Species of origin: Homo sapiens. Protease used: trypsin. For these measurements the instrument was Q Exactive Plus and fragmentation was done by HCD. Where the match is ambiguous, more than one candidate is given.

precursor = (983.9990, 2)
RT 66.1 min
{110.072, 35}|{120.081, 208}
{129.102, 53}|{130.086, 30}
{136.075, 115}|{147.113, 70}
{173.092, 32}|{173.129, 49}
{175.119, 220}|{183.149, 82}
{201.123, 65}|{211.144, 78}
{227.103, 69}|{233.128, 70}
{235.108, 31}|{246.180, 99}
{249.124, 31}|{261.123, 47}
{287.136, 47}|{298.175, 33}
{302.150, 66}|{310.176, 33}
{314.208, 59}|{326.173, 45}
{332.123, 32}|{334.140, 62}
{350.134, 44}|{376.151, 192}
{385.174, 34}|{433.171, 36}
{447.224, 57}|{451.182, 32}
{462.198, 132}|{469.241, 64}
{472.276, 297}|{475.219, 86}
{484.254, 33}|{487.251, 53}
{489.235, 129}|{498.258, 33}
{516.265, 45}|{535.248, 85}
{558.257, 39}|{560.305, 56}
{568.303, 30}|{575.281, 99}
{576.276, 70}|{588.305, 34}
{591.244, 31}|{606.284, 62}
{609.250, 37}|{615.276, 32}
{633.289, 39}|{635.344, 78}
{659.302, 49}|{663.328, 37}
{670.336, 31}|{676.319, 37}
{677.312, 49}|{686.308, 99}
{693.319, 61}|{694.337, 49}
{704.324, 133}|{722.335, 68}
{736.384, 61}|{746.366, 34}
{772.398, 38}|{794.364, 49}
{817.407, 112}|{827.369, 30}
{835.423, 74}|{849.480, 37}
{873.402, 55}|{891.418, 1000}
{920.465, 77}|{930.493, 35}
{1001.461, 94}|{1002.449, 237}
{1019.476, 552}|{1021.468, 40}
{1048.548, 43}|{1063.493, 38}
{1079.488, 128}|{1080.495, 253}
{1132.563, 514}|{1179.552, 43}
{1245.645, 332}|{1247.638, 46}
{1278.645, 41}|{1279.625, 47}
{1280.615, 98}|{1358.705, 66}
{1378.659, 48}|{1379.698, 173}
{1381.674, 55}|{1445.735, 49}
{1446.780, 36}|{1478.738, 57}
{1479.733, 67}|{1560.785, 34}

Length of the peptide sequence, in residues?
Its length is 19 residues.

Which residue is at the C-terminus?
Arginine, i.e. R.

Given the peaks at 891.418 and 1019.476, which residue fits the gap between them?
The gap amounts to 128.058; the matching residue is glutamine (Q) at residue mass 128.059.

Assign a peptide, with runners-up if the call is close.
ATFSDSLLIQPTSAGSTDR
Certainty: probable

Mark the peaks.
891.418 = y9, 1019.476 = y10, 1132.563 = y11, 1245.645 = y12, 1002.449 = y10-NH3, 175.119 = y1, 120.081 = imm(F), 704.324 = b7-H2O, 817.407 = b8-H2O, 1001.461 = y10-H2O, 535.248 = y5, 835.423 = b8, 722.335 = b7, 302.150 = b3-H2O, 201.123 = int. SL, 606.284 = y6, 693.319 = y7, 314.208 = int. SLL, 873.402 = y9-H2O, 694.337 = a7, 173.129 = int. SL-CO, 794.364 = y8, 350.134 = int. FSD, 609.250 = b6, 930.493 = b9-H2O, 1560.785 = y15, 173.092 = b2, 451.182 = int. TFSD, 332.123 = int. FSD-H2O, 591.244 = b6-H2O, 249.124 = int. TF, 235.108 = int. FS
Probable second peptide in the scan: LPYDVTTEQALTYPEVK (2+, m/z 984.01): 147.113 = y1, 211.144 = b2, 246.180 = y2, 472.276 = y4, 489.235 = b4, 588.305 = b5, 635.344 = y5, 736.384 = y6, 1379.698 = y12